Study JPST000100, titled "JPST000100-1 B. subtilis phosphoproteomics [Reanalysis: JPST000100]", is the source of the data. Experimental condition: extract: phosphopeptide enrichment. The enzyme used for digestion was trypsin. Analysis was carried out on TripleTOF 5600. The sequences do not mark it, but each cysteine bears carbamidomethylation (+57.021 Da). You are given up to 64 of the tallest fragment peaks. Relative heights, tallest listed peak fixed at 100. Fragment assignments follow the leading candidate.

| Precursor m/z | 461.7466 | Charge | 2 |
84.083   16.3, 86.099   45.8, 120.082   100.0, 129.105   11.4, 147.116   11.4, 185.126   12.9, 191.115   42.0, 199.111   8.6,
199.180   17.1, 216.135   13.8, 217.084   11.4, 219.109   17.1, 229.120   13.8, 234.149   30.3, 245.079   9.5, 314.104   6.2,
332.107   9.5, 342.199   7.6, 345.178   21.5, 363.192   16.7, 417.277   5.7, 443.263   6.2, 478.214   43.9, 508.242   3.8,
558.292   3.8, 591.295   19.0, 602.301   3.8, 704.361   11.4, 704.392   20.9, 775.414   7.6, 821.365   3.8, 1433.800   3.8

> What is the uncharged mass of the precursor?
Neutral mass = 2 × (m/z − 1.00728) = 921.479 Da.

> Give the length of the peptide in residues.
8 residues in total.

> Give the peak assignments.
Imm-L/I = 86.099; Imm-F = 120.082; int. AL = 185.126; a2 = 191.115; y2-H2O = 216.135; b2 = 219.109; int. ID = 229.120; y2 = 234.149; int. DE = 245.079; int. DES = 332.107; y3-H2O = 345.178; y3 = 363.192; y4 = 478.214; y5 = 591.295; y6 = 704.392; y7 = 775.414

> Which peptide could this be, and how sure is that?
FALIDESK (prob. 99%)

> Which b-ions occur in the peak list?
b2.

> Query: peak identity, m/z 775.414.
At m/z 775.414: y7, corresponding to the last 7 residues (ALIDESK), charge 1+.

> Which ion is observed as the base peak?
The peak at m/z 120.082 comes from Imm-F, that is, the immonium ion of phenylalanine.

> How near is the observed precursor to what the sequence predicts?
The m/z should be 461.7477 in theory, so the error is -2.3 ppm.